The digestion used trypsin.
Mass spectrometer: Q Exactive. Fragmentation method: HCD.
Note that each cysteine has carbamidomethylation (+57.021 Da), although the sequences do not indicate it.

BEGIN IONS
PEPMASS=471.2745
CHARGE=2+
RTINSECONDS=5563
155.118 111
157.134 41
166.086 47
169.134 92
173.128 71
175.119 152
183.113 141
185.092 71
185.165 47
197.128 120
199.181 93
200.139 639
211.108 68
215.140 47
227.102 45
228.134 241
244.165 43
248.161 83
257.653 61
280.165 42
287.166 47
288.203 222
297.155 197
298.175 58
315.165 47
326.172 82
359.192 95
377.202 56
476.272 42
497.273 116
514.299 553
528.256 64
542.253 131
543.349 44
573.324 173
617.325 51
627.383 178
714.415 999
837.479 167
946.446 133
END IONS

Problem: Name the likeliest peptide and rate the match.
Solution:
- NLSIPELR - 99%

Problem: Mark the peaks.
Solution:
175.119 y1
288.203 y2
514.299 y4
257.653 y4(2+)
627.383 y5
714.415 y6
228.134 b2
315.165 b3
497.273 y4-NH3
211.108 b2-NH3
297.155 b3-H2O
200.139 a2
227.102 PE internal
280.165 SIP-H2O internal
298.175 SIP internal

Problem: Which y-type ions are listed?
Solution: y1, y2, y4, y5 and y6.